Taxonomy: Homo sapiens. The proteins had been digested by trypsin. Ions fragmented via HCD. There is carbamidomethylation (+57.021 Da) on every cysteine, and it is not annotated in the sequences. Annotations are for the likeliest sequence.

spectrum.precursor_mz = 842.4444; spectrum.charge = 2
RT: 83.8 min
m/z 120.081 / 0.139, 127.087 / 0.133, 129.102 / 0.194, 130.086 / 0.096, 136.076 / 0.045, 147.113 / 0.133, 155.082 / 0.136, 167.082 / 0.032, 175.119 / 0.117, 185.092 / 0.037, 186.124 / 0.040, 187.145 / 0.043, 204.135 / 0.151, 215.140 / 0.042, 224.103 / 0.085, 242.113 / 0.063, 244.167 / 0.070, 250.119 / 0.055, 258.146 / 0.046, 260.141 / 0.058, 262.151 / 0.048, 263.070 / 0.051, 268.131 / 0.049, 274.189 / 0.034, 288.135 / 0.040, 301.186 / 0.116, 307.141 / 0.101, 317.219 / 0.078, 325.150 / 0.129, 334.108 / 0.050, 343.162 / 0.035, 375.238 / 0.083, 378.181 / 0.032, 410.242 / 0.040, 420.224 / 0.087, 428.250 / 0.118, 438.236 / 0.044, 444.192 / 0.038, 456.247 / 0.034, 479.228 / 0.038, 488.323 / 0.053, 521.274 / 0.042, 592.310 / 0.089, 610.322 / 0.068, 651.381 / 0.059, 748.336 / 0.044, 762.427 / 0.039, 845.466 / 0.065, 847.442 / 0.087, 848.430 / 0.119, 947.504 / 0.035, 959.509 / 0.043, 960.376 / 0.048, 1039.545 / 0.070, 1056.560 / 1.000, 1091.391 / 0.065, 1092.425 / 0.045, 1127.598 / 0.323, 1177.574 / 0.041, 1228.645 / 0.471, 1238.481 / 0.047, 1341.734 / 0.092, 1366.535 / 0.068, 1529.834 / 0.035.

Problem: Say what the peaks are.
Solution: {"y1 +R": 175.119, "y2 +S": 262.151, "y3 +L": 375.238, "y4 +I": 488.323, "y5 +Y": 651.381, "y7 +GH": 845.466, "y8 +N": 959.509, "y9 +P": 1056.560, "y10 +A": 1127.598, "y11 +T": 1228.645, "y12 +L": 1341.734, "b2 +GP": 155.082, "b3 +S": 242.113, "b4 +T": 343.162, "b5 +L": 456.247, "y9-17": 1039.545, "b3-18": 224.103, "b4-18": 325.150, "b5-18": 438.236, "b7-18": 610.322, "a2": 127.087, "a5": 428.250, "int(PS-18)": 167.082, "int(PS)": 185.092, "int(TL-28)": 187.145, "int(TL)": 215.140, "immonium Y": 136.076}

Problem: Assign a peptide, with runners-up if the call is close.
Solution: GPSTLTAPNGHYILSR
Assignment confidence: confident, 99%
Other candidates: none

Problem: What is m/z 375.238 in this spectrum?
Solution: Peak at m/z 375.238, assigned y3: the last 3 residues (LSR), charge 1+.

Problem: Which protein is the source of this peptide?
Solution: Insulin receptor substrate 1 (IRS1, P35568), residues 472 to 487.

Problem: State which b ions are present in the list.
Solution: b2, b3, b4 and b5.

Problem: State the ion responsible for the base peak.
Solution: The signal at m/z 1056.560 corresponds to y9, namely the last 9 residues (PNGHYILSR), charge 1+.